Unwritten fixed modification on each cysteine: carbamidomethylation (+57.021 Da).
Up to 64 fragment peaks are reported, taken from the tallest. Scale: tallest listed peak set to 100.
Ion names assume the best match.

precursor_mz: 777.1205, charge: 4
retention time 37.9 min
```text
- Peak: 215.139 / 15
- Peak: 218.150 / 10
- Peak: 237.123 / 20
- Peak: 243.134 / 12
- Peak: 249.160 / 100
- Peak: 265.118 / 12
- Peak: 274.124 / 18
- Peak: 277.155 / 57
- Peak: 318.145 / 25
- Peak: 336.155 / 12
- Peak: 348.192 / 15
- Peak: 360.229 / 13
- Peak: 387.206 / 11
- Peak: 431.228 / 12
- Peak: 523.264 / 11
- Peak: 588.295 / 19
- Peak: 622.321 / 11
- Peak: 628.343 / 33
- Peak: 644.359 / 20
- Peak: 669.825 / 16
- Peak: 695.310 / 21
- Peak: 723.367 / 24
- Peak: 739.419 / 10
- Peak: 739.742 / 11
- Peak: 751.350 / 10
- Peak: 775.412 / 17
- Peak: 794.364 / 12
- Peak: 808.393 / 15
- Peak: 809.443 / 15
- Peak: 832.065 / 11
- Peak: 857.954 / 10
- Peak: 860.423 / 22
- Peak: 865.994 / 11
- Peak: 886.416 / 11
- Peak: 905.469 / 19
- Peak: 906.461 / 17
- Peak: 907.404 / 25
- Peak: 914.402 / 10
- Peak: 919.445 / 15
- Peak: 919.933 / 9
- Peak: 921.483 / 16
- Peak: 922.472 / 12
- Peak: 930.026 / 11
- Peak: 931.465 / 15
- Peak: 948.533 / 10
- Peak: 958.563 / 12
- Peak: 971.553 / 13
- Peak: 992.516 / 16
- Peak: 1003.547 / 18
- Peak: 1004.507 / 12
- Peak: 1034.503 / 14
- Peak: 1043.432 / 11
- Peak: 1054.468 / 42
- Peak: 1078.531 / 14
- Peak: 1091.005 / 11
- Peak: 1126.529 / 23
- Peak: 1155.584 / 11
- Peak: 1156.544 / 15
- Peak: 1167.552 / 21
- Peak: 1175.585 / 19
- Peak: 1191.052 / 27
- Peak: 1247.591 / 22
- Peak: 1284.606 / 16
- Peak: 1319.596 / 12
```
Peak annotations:
y2	218.150
y4	360.229
y6	622.321
y7	723.367
y8	860.423
y9	931.465
y10	1078.531
y11	1175.585
y11^2+	588.295
y12^2+	669.825
y16^2+	919.445
y19^2+	1091.005
y20^2+	1126.529
y20^3+	751.350
y21^2+	1191.052
y21^3+	794.364
y22^2+	1247.591
y22^3+	832.065
y23^3+	886.416
b2	277.155
b3	348.192
b4-H2O	431.228
a2	249.160
internal LE-CO	215.139
internal TY-CO	237.123
internal LE	243.134
internal TY	265.118
internal YAT-H2O	318.145
internal YAT	336.155
Ranked matches:
1. LYATYLEANNDIRDDYPFAHTFDAAAK - 99%
Modified residues: none | Calculated monoisotopic mass: 3104.4516 Da | Mass error: +0.4 ppm | Source protein: Protein disulfide-isomerase (PMEA_00012854, A0AAU9WW04) | Neutral mass: 3104.453 Da | Stretches of unproven order: L1-Y2, N9-D11, I12-D15, F22-D23, A26-K27
Probable second peptide in the scan: MAALLFSVDEENSK (2+), giving b3 274.124, b4 387.206, y8 907.404, y9 1054.468, y10 1167.552

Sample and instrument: organism=Pocillopora acuta. Sample details: material: whole larvae (pool of 10); time: planula larva. The proteins underwent trypsin digestion. The mass spectrometer used was Q Exactive HF, with HCD as the fragmentation method.